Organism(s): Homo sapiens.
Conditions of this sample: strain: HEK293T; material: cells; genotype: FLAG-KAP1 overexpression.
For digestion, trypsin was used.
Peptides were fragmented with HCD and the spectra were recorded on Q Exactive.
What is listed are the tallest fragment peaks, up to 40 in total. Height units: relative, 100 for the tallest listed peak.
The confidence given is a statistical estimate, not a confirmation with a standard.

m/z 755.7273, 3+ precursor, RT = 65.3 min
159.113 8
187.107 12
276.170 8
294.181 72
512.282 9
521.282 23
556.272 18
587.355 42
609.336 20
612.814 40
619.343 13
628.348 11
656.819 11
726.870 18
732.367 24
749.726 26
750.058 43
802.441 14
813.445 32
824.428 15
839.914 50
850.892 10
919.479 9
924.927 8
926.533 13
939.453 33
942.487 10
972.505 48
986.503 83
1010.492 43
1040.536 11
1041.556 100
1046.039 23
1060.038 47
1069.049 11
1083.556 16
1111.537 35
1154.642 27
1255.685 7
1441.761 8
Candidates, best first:
1. VSLERLDLDLTADSQPPVFK + a sodium ion in place of a proton (+21.982 Da) (site open) | 0.90
From protein: Transcription intermediary factor 1-beta (TRIM28, Q13263) | Residues: 488-507 | Measured neutral mass: 2264.160 Da
Fragment assignments: 159.113 a2, 187.107 b2, 276.170 y2-H2O, 294.181 y2, 512.282 b9-H2O^2, 521.282 b9^2, 556.272 y10^2, 587.355 y5, 612.814 y11^2, 619.343 b11-H2O^2, 628.348 b11^2, 726.870 y13^2, 732.367 b13^2, 749.726 prec-H2O^3, 750.058 prec-NH3^3, 802.441 y7, 813.445 b7, 839.914 b15^2, 926.533 b8, 939.453 y8, 986.503 b18^2, 1010.492 y9, 1041.556 b9, 1060.038 b19^2, 1083.556 y19^2, 1111.537 y10, 1154.642 b10, 1255.685 b11